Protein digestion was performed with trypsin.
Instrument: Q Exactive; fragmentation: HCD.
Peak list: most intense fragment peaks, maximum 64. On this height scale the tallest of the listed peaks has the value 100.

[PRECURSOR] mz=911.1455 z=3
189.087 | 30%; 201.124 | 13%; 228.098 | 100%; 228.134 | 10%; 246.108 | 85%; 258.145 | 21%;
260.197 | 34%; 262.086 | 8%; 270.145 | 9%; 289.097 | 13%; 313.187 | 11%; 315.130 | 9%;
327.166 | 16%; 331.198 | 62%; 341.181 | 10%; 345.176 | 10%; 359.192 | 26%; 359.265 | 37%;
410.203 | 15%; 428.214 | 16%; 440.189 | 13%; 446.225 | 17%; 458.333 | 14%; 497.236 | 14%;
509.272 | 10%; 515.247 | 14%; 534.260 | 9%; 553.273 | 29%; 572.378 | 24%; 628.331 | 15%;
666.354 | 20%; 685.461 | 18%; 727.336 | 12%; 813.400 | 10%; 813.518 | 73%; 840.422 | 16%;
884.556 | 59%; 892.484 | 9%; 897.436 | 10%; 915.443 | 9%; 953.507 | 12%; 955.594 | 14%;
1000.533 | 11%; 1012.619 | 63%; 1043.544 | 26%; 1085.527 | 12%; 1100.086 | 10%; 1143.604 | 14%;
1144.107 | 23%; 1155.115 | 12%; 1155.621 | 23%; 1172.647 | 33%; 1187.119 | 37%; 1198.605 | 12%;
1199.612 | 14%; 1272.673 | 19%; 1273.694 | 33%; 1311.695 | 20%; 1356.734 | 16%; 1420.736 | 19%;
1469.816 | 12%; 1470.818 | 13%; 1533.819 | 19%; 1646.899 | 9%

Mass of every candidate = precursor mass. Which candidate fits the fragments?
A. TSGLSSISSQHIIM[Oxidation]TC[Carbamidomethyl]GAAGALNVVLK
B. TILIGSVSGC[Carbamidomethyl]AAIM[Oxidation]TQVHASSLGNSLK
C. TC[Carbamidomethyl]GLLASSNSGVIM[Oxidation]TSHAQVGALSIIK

Answer: A

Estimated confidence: confident
Assignments:
260.20,y2+
359.27,y3+
458.33,y4+
572.38,y5+
685.46,y6+
813.52,y8+
884.56,y9+
955.59,y10+
1012.62,y11+
1172.65,y12+
1273.69,y13+
1420.74,y14+
1533.82,y15+
1646.90,y16+
892.48,y17++
1043.54,y20++
1100.09,y21++
1143.60,y22++
1187.12,y23++
189.09,b2+
246.11,b3+
359.19,b4+
446.23,b5+
1085.53,b11+
1198.61,b12+
1311.70,b13+
1155.62,y12-NH3+
1356.73,y14-CH4SO+
1469.82,y15-CH4SO+
1155.12,y23-CH4SO++
228.10,b3-H2O+
341.18,b4-H2O+
428.21,b5-H2O+
515.25,b6-H2O+
628.33,b7-H2O+
534.26,b11-H2O++
331.20,a4+
201.12,int(LS)
228.13,int(LN)
258.15,int(SGL)
262.09,int(TC[Carbamidomethyl])
289.10,int(C[Carbamidomethyl]GA)
313.19,int(NVV)
345.18,int(SGLS)
440.19,int(SSQH)
1144.11,y22++ iso1
1199.61,b12+ iso1
1470.82,y15-CH4SO+ iso1